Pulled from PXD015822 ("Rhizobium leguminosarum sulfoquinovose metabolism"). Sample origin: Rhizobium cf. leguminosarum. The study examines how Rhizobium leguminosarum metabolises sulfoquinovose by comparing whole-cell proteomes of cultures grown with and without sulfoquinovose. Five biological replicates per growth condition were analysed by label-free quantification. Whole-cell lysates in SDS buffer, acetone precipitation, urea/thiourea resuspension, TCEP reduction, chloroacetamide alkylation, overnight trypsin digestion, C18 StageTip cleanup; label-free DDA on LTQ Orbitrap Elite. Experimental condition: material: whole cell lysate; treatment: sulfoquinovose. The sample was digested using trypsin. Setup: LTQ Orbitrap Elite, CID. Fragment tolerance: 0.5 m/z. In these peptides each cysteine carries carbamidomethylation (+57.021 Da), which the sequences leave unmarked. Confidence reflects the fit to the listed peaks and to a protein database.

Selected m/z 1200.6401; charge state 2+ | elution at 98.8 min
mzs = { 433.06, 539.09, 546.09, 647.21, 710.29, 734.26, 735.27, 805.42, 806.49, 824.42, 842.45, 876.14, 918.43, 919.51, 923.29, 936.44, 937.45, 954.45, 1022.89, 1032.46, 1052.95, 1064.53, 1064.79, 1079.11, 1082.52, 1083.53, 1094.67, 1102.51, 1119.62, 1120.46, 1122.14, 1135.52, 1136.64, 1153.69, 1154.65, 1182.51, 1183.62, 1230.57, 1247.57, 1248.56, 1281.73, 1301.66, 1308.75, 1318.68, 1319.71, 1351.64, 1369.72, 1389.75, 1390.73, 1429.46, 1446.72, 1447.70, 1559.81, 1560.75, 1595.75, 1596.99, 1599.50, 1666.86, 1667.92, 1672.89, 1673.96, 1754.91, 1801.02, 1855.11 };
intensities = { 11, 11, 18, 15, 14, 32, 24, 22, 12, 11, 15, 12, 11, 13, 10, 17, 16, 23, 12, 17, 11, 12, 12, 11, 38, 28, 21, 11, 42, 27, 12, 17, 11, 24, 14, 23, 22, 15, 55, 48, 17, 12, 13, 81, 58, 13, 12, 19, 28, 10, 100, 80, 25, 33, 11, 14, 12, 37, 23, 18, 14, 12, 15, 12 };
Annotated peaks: 433.06 [y3], 546.09 [y4], 647.21 [y5], 734.26 [y6], 805.42 [y7], 918.43 [y8], 1032.46 [y9], 1119.62 [y10], 1247.57 [y11], 1318.68 [y12], 1389.75 [y13], 1446.72 [y14], 1559.81 [y15], 1672.89 [y16], 1801.02 [y17], 1094.67 [y21++], 954.45 [b9], 1082.52 [b11], 1153.69 [b12], 1281.73 [b13], 1595.75 [b16], 1666.86 [b17], 1855.11 [b19], 1102.51 [y10-NH3], 1230.57 [y11-NH3], 1301.66 [y12-NH3], 710.29 [b7-H2O], 824.42 [b8-NH3], 936.44 [b9-H2O], 1064.53 [b11-H2O], 1135.52 [b12-H2O], 1351.64 [b14-NH3], 806.49 [y7 isotope], 1083.53 [b11 isotope], 1120.46 [y10 isotope], 1154.65 [b12 isotope], 1248.56 [y11 isotope], 1319.71 [y12 isotope], 1447.70 [y14 isotope], 1667.92 [b17 isotope], 1673.96 [y16 isotope]
Top hit: VLTQASQLLGAAQSNLASTLEER
Estimated probability: 0.99
Molecular formula: C101H174N30O37
Monoisotopic mass: 2399.2656 Da
Matched intensity: 76%
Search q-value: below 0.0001